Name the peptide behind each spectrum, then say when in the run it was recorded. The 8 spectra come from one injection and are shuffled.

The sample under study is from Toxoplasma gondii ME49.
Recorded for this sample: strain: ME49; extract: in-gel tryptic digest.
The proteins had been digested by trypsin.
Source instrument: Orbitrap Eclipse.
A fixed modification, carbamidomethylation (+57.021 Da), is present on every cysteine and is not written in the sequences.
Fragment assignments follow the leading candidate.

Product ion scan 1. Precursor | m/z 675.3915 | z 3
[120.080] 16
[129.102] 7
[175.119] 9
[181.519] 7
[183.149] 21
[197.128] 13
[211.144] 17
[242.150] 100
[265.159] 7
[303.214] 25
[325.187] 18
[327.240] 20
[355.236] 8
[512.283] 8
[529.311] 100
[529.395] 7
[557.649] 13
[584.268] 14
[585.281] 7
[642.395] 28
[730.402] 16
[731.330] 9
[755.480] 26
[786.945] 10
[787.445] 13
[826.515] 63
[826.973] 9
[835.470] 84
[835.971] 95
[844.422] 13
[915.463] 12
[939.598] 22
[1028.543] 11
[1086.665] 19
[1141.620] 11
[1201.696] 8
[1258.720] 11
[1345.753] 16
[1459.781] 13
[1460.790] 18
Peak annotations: {"175.119": "y1 +R", "303.214": "y2 +K", "529.311": "y4 +PE", "265.159": "y4(2+)", "642.395": "y5 +I", "755.480": "y6 +L", "826.515": "y7 +A", "939.598": "y8 +I", "1086.665": "y9 +F", "1201.696": "y10 +D", "1258.720": "y11 +G", "1345.753": "y12 +S", "1459.781": "y13 +N", "730.402": "y13(2+)", "786.945": "y14(2+) +L", "835.470": "y15(2+) +P", "242.150": "b3 +AGL", "355.236": "b4 +L", "512.283": "y4-NH3", "327.240": "a4", "183.149": "int LP-CO", "211.144": "int LP", "325.187": "int PLN", "584.268": "int PLNSGD", "120.080": "imm F", "787.445": "y14(2+) iso1", "835.971": "y15(2+) iso1", "1460.790": "y13 iso1"}
Possible peptides:
1. AGLLPLNSGDFIALIPEKR | almost certain
RT: 104.0 min

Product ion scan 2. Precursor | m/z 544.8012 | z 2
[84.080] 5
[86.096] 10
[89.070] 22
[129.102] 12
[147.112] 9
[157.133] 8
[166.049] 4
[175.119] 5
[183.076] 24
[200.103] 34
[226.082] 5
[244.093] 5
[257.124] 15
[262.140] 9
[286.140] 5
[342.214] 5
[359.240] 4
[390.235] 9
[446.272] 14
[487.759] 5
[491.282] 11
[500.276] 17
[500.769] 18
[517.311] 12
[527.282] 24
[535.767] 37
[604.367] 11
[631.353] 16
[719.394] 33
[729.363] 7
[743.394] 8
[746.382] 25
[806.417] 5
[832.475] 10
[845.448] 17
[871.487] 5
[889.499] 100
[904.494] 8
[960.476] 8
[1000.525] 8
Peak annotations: {"147.112": "y1 +K", "262.140": "y2 +D", "390.235": "y3 +K", "491.282": "y4 +T", "604.367": "y5 +L", "719.394": "y6 +D", "832.475": "y7 +I", "889.499": "y8 +G", "200.103": "b2 +AQ", "257.124": "b3 +G", "129.102": "y1-H2O", "871.487": "y8-H2O", "1000.525": "y9-NH3", "500.276": "y9-H2O(2+)", "500.769": "y9-NH3(2+)", "183.076": "b2-NH3", "286.140": "int GID", "84.080": "imm K-NH3", "86.096": "imm L/I"}
Possible peptides:
1. AQGIDLTKDK | almost certain
RT: 17.9 min

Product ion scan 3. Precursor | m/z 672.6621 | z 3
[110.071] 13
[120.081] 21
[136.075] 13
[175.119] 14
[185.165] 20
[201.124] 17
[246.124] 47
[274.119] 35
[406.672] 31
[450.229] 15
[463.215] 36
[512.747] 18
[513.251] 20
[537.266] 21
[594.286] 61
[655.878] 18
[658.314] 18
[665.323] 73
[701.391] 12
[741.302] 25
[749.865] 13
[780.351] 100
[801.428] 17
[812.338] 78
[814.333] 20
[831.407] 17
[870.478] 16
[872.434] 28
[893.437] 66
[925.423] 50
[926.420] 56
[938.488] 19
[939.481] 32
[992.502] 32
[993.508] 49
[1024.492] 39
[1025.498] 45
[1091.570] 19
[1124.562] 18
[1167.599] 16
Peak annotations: {"175.119": "y1 +R", "450.229": "y4 +SST", "537.266": "y5 +S", "594.286": "y6 +G", "665.323": "y7 +A", "780.351": "y8 +D", "893.437": "y9 +I", "992.502": "y10 +V", "1091.570": "y11 +V", "741.302": "b6", "812.338": "b7 +A", "406.672": "b7(2+)", "925.423": "b8 +L", "463.215": "b8(2+)", "1024.492": "b9 +V", "512.747": "b9(2+)", "201.124": "int SL", "110.071": "imm H", "513.251": "b9(2+) iso1", "926.420": "b8 iso1", "1025.498": "b9 iso1"}
Possible peptides:
1. CHDSLQALVVIDAGSSSTR | highly likely
RT: 69.3 min

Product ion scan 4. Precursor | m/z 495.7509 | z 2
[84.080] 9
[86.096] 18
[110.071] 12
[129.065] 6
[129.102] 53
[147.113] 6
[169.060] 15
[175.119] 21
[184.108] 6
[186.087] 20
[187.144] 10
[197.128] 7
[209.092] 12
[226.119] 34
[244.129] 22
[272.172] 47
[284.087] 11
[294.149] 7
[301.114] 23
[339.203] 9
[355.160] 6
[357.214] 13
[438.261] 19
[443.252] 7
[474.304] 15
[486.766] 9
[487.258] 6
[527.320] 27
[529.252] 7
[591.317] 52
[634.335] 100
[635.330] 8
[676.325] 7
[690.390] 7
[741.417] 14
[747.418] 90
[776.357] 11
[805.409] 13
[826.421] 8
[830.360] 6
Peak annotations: {"147.113": "y1 +K", "294.149": "y2 +M[Oxidation]", "591.317": "y5 +PSL", "690.390": "y6 +V", "805.409": "y7 +D", "186.087": "b2 +GQ", "301.114": "b3 +D", "129.102": "y1-H2O", "527.320": "y5-CH4SO", "741.417": "y7-CH4SO", "169.060": "b2-NH3", "284.087": "b3-NH3", "84.080": "imm K-NH3", "86.096": "imm L/I"}
Possible peptides:
1. GQDVPSLM[Oxidation]K | almost certain
Looks chimeric with: DKICSLVR (2+), giving y1 175.119, b2 244.129, b3 357.214, y4 474.304, y5 634.335, y6 747.418
RT: 24.2 min

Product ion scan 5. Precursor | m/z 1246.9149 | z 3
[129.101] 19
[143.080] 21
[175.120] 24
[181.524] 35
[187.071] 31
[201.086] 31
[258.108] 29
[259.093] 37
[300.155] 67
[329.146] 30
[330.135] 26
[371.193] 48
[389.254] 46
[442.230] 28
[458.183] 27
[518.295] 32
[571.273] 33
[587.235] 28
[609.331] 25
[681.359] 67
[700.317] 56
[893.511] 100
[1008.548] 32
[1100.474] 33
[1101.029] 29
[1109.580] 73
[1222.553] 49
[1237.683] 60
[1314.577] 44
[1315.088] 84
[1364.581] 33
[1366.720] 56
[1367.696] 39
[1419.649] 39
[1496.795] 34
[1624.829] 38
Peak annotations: {"175.120": "y1 +R", "389.254": "y3 +IT", "518.295": "y4 +E", "681.359": "y5 +Y", "893.511": "y7 +IV", "1008.548": "y8 +D", "1109.580": "y9 +T", "1237.683": "y10 +K", "1366.720": "y11 +E", "1624.829": "y13 +EE", "1314.577": "y23(2+)", "187.071": "b2 +DA", "300.155": "b3 +I", "371.193": "b4 +A", "442.230": "b5 +A", "571.273": "b6 +E", "700.317": "b7 +E", "1419.649": "y25-NH3(2+)", "143.080": "int AA", "201.086": "int AE", "259.093": "int EE", "1315.088": "y23(2+) iso1"}
Possible peptides:
1. DAIAAEELAQVNAGADEMDAEEEEKTDIVYEITR | almost certain
RT: 111.4 min

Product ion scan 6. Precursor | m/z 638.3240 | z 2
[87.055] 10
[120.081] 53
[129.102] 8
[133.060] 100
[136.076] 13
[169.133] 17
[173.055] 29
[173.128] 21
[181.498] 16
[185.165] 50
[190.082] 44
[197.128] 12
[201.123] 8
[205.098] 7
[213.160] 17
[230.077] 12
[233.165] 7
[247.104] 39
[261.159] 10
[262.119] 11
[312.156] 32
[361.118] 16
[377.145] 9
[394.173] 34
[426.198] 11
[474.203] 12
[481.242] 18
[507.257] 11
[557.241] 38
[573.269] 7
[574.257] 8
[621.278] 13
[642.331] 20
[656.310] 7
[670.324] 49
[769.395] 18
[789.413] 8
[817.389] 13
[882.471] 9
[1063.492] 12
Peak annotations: {"133.060": "y1 +N", "190.082": "y2 +G", "247.104": "y3 +G", "394.173": "y4 +F", "507.257": "y5 +L", "1063.492": "y11", "213.160": "b2 +VI", "769.395": "b8", "882.471": "b9 +L", "173.055": "y2-NH3", "230.077": "y3-NH3", "377.145": "y4-NH3", "621.278": "y6-NH3", "185.165": "a2", "169.133": "int PV-CO", "197.128": "int PV", "205.098": "int FG", "233.165": "int LF-CO", "261.159": "int LF", "262.119": "int FGG", "312.156": "int PVD", "361.118": "int DGGM", "426.198": "int PVDGG", "557.241": "int PVDGGM", "87.055": "imm N", "120.081": "imm F"}
Possible peptides:
1. VIPVDGGMLFGGN | almost certain
RT: 94.1 min

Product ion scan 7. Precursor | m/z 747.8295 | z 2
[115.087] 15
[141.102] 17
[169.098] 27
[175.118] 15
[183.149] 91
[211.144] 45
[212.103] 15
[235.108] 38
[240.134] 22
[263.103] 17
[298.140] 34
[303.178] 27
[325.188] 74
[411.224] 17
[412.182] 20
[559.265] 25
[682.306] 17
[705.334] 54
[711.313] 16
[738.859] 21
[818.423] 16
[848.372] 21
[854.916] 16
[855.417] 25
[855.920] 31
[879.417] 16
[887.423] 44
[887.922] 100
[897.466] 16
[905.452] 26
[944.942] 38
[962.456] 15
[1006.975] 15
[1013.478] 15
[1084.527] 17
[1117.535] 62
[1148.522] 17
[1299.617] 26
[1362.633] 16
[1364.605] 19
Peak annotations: {"175.118": "y1 +R", "303.178": "y2 +Q", "705.334": "y5 +WTD", "818.423": "y6 +L", "905.452": "y7 +S", "1117.535": "y9 +PD", "559.265": "y9(2+)", "263.103": "b2 +DF", "887.423": "y7-H2O", "235.108": "a2"}
Possible peptides:
1. DFDPDSLWTDQR | almost certain
RT: 83.7 min

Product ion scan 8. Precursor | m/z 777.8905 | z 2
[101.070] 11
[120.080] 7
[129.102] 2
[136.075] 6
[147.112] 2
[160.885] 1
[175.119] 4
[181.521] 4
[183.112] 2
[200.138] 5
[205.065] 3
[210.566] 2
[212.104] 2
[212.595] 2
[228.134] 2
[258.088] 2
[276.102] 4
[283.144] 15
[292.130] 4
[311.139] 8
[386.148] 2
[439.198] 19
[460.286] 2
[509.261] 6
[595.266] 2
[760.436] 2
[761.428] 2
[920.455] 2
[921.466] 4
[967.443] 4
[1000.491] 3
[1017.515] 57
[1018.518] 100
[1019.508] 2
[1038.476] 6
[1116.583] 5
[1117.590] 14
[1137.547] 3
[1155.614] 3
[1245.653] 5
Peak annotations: {"175.119": "y1 +R", "460.286": "y4 +ALT", "760.436": "y7 +QTA", "920.455": "y8 +C", "1017.515": "y9 +P", "509.261": "y9(2+)", "1116.583": "y10 +V", "311.139": "b2 +FY", "439.198": "b3 +Q", "1000.491": "y9-NH3", "283.144": "a2", "200.138": "int QV-CO", "228.134": "int QV", "258.088": "int PC", "292.130": "int YQ", "386.148": "int PCQ", "101.070": "imm Q", "120.080": "imm F", "136.075": "imm Y"}
Possible peptides:
1. FYQVPCQTAALTR | almost certain
RT: 59.4 min